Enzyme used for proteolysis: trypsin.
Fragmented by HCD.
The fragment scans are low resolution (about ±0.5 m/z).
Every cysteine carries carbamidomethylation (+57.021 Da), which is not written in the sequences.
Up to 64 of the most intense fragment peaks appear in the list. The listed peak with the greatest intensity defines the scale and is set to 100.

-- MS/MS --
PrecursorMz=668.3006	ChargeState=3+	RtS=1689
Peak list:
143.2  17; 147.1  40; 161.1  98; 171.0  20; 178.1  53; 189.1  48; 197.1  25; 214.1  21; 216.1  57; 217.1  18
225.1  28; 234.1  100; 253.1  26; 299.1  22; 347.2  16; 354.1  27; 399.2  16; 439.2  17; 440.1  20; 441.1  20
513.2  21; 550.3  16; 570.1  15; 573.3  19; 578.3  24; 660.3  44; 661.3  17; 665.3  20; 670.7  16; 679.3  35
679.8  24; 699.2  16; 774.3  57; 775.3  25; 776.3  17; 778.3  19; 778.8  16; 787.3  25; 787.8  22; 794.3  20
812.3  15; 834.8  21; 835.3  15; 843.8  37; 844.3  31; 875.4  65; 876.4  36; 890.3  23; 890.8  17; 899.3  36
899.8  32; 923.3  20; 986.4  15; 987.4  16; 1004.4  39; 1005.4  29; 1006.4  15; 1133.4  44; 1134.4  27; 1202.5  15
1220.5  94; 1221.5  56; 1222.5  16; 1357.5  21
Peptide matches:
#1 TSQLTDHSEETNSD(-h2o)ELSK | 0.40
#2 TSQLTDHSEETNSDE(-h2o)LSK | 0.40
Localization is not certain.
Identified fragments (top candidate): 147.1 [y1+ +K] | 234.1 [y2+ +S] | 347.2 [y3+ +L] | 573.3 [y5+ +D(-h2o)E] | 660.3 [y6+ +S] | 774.3 [y7+ +N] | 875.4 [y8+ +T] | 1004.4 [y9+ +E] | 1133.4 [y10+ +E] | 1220.5 [y11+ +S] | 1357.5 [y12+ +H] | 679.3 [y12++] | 787.3 [y14++ +TD] | 843.8 [y15++ +L] | 189.1 [b2+ +TS] | 987.4 [y9-NH3+] | 1202.5 [y11-H2O+] | 778.3 [y14-H2O++] | 834.8 [y15-H2O++] | 171.0 [b2-H2O+] | 299.1 [b3-H2O+] | 513.2 [b5-H2O+] | 161.1 [a2+] | 216.1 [y2-H2O+ or b4++] | 661.3 [y6+ M+1] | 775.3 [y7+ M+1] | 876.4 [y8+ M+1] | 1005.4 [y9+ M+1] | 1134.4 [y10+ M+1] | 1221.5 [y11+ M+1]